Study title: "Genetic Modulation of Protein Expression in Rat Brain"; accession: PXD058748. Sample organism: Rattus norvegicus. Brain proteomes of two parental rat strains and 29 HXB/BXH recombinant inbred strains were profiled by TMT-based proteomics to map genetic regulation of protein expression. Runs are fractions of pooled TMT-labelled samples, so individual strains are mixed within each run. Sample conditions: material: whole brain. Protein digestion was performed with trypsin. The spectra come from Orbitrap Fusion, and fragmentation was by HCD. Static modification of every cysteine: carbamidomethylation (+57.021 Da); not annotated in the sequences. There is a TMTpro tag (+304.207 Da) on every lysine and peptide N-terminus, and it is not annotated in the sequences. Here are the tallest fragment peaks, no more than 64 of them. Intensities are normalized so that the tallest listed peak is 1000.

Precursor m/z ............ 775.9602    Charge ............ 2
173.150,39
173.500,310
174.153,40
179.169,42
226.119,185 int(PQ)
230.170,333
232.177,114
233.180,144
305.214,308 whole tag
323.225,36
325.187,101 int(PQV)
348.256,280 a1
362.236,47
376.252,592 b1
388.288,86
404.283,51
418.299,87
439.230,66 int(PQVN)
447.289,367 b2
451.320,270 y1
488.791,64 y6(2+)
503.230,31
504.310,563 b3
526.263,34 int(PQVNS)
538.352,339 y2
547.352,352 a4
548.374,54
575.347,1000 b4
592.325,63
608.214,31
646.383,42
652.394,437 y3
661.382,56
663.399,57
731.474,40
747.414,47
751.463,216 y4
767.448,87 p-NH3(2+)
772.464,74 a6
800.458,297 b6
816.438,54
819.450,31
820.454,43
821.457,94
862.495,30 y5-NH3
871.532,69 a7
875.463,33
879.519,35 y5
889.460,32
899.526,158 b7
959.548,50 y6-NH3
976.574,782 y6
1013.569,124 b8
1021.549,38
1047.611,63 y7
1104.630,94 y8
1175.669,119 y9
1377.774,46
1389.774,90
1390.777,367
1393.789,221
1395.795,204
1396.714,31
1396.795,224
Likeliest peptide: AAGAPQVNSK, probability 99%
Elemental formula: C55[13C]14H117N15[15N]4O20
Theoretical neutral mass: 1549.9073 Da
Intensity explained: 69%
Cleavages seen: 9 of 9
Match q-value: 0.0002
Measured neutral mass: 1549.906 Da